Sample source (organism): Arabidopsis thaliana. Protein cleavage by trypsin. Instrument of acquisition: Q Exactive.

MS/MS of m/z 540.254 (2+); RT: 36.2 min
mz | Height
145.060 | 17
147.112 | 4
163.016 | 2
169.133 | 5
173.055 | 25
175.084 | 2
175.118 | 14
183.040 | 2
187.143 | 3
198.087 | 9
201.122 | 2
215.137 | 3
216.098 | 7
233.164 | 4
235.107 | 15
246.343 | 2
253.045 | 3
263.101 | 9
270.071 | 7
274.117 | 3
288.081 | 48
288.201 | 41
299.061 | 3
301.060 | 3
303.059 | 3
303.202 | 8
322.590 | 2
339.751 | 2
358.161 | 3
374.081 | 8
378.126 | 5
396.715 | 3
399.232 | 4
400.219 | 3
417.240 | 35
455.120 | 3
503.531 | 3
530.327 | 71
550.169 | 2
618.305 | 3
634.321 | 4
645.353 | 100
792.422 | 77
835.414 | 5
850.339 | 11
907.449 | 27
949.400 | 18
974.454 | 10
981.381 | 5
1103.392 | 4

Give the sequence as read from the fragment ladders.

Precursor m/z 540.254, charge 2+, neutral mass 1078.493 Da.

y fragments, read from the C-terminus, starting with one water and one proton (19.018):
y1 175.118: +156.100 = R
y2 288.201: +113.083 = L/I
y3 417.240: +129.039 = E
y4 530.327: +113.087 = L/I
y5 645.353: +115.026 = D
y6 792.422: +147.069 = F
y7 907.449: +115.027 = D
Last y -> MH+ (whole peptide): 172.05 = a mass that would fit D + G

With a proton (1.007) as the starting point, the b ladder from the N-terminus reads:
b2 173.055: +172.048 = a mass that would fit D + G
b3 288.081: +115.026 = D

Partial sequence: {172.048}DFDLELR. Any L could be I.

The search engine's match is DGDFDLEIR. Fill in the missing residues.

172.048 Da is DG, whose residues add up to 172.048.
Total: 1078.493 Da calculated, 1078.493 Da from the precursor.

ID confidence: 0.99
Peak identities: y5 at 645.353, y6 at 792.422, y4 at 530.327, b3 at 288.081, y2 at 288.201, y3 at 417.240, y7 at 907.449, b2 at 173.055, a2 at 145.060, internal DF-CO at 235.107, y1 at 175.118, internal DF at 263.101, b3-H2O at 270.071, internal DFD at 378.126, y3-H2O at 399.232, y6(2+) at 396.715, internal DLE at 358.161, y3-NH3 at 400.219